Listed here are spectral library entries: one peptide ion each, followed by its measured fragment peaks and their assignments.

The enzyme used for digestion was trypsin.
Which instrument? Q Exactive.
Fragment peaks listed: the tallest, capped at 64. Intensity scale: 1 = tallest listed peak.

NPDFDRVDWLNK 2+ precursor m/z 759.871
110.072 0.07
120.081 0.13 (imm(F))
129.103 1.00 (y1-H2O)
130.065 0.16
130.087 0.29 (y1-NH3)
136.076 0.19
147.113 0.40 (y1)
157.134 0.17
159.092 0.34 (imm(W))
169.134 0.05
175.119 0.12
183.150 0.07
184.108 0.14 (a2)
185.093 0.05 (int PD-CO)
185.129 0.14
195.077 0.12 (b2-NH3)
197.130 0.05
207.114 0.07
209.092 0.16
211.145 0.07
212.103 0.20 (b2)
213.087 0.09 (int PD)
217.137 0.07
219.112 0.08
226.119 0.33
227.103 0.05
228.135 0.07 (int LN)
231.099 0.05
243.146 0.07 (y2-H2O)
244.131 0.28 (y2-NH3)
244.166 0.05
255.145 0.12
261.156 0.72 (y2)
268.166 0.08
272.173 0.09
286.178 0.05
292.094 0.06
310.105 0.07 (b3-NH3)
373.212 0.04
374.242 0.14 (y3)
560.319 0.19 (y4)
633.297 0.07
645.302 0.15
666.304 0.11
845.378 0.08
930.524 0.04 (y7)
932.474 0.04
942.396 0.10 (b8-NH3)
959.421 0.43 (b8)
1031.452 0.07
1046.527 0.05
1047.510 0.05
1102.602 0.08
1128.481 0.09 (b9-NH3)
1144.538 0.06
1145.504 0.26 (b9)
1192.622 0.07 (y9)
1230.589 0.13 (a10)
1241.576 0.06 (b10-NH3)
1242.562 0.05
1258.588 0.19 (b10)
1307.637 0.04 (y10)
1372.623 0.08 (b11)
1373.626 0.11 (b11+i)
How sure: 99%